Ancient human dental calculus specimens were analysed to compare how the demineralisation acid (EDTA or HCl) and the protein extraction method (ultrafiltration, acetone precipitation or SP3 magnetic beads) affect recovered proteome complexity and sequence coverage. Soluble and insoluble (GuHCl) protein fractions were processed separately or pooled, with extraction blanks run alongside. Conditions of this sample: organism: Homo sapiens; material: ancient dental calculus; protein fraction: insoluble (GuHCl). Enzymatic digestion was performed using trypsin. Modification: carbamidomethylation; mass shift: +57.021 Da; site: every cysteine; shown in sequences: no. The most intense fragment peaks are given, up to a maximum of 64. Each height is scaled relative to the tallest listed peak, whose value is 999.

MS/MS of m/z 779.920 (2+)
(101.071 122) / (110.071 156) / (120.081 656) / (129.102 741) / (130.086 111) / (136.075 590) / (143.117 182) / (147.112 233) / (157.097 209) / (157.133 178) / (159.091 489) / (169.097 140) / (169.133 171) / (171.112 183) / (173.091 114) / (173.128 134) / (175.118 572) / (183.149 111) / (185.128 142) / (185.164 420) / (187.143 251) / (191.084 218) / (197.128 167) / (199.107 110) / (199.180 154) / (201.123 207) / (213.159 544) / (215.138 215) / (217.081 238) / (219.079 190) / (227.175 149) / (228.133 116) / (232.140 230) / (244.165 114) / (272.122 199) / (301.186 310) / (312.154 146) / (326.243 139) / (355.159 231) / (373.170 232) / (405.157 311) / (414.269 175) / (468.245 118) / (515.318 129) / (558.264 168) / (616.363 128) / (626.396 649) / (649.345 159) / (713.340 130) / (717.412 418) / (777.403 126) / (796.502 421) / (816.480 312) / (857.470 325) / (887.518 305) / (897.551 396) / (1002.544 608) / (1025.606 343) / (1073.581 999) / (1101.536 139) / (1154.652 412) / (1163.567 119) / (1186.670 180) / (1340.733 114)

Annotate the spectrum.
147.112: y_1 +K, 244.165: y_2 +P, 301.186: y_3 +G, 414.269: y_4 +L, 515.318: y_5 +T, 616.363: y_6 +T, 717.412: y_7 +T, 816.480: y_8 +V, 887.518: y_9 +A, 1002.544: y_10 +D, 1073.581: y_11 +A, 1186.670: y_12 +L, 157.097: b_2 +GV, 272.122: b_3 +N(deam), 373.170: b_4 +T, 130.086: y_1-NH3, 355.159: b_4-H2O, 468.245: b_5-H2O, 129.102: a_2

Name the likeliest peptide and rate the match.
GVN(deam)TLADAVTTTLGPK (prob. 99%)

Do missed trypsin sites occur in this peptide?
No missed cleavages.

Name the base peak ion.
m/z 1073.581 is identified as y_11, representing the last 11 residues (ADAVTTTLGPK), charge 1+.

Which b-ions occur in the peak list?
b2, b3 and b4.